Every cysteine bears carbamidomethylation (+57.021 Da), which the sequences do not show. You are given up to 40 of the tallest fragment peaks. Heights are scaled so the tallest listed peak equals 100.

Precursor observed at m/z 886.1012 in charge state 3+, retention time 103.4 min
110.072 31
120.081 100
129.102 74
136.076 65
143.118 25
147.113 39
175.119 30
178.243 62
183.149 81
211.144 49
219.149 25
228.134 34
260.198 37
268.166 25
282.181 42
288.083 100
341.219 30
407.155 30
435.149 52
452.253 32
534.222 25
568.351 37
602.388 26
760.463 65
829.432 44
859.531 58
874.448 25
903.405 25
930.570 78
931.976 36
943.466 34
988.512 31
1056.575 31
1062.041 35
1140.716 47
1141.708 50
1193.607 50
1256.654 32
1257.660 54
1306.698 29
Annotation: [(147.113, "y1 +K"), (260.198, "y2 +I"), (829.432, "y7"), (943.466, "y8 +N"), (1056.575, "y9 +L"), (1193.607, "y10 +H"), (1306.698, "y11 +I"), (874.448, "y16^2"), (931.976, "y17^2 +D"), (988.512, "y18^2 +I"), (1062.041, "y19^2 +F"), (288.083, "b3 +DGD"), (435.149, "b4 +F"), (534.222, "b5 +V"), (129.102, "y1-18"), (407.155, "a4"), (110.072, "Imm-H"), (120.081, "Imm-F")]
Rank 1: DGDFVFIDGNNGVIHLNPDVEEIK
Probability: 0.99
Modified residues: none; Elemental formula: C118H178N30O40; Monoisotopic mass: 2655.2817 Da; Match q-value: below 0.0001; Neutral mass: 2655.282 Da

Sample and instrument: Sample: Moorella thermoacetica ATCC 39073. Sample conditions: strain: ATCC 39073. Enzymatic digestion was performed using trypsin. Which instrument and fragmentation? Orbitrap Fusion Lumos and HCD.